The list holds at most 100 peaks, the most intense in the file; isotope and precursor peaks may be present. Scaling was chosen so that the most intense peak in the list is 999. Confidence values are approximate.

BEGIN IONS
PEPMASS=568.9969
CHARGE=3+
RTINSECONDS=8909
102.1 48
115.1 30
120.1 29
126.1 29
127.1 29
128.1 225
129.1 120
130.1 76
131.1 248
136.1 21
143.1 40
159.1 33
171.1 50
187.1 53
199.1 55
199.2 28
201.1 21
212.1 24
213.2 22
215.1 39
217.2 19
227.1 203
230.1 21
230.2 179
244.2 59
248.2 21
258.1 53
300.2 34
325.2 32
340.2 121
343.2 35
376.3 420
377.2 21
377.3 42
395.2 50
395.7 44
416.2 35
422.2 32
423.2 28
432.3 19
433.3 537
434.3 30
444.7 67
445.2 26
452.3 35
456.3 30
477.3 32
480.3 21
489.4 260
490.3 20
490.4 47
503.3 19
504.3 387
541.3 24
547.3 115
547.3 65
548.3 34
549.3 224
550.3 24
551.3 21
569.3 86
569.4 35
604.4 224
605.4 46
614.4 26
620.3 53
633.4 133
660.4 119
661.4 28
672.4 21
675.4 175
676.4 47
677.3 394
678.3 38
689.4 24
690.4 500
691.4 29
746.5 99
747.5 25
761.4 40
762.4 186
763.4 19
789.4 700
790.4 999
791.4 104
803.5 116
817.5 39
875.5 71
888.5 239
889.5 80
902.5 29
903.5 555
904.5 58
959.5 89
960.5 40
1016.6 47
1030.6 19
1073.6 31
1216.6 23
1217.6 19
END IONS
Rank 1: [TMT6plex]-LM[Oxidation]NAAVALHVPPAR, 80%; [TMT6plex]-LM[Oxidation]NAAAVLHVPPAR, 5%
The peaks leave doubt about the order of one residue pair.
Matched peaks, assuming the first:
- 604.4: b3
- 605.4: b3 iso1
- 633.4: b10^2+
- 675.4: b4
- 746.5: b5
- 747.5: b5 iso1
- 789.4: y7
- 959.5: y9
- 960.5: y9 iso1
- 1030.6: y10

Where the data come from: The origin of the sample is Felis catus. Sample details: material: kidney cortex. The proteins were cleaved with trypsin. Instrument: Orbitrap Fusion Lumos. Fragment tolerance: 0.5 m/z.